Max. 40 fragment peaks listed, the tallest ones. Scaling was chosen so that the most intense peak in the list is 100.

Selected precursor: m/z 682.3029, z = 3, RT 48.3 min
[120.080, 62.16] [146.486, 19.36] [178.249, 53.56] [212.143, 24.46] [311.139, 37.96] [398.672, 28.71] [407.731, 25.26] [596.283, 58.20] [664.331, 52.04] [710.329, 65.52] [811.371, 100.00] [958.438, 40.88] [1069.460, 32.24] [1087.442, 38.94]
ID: EAQQEKEDEFTNSSSSTK - weak
Measured neutral mass: 2043.887 Da
Assignments: 811.371: y8, 710.329: y7, 120.080: Imm-F, 596.283: y6, 958.438: y9, 1087.442: b9, 1069.460: y10-18

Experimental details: Sample details: organism: Saccharomyces cerevisiae. For digestion, trypsin was used. Fragmentation was done with HCD.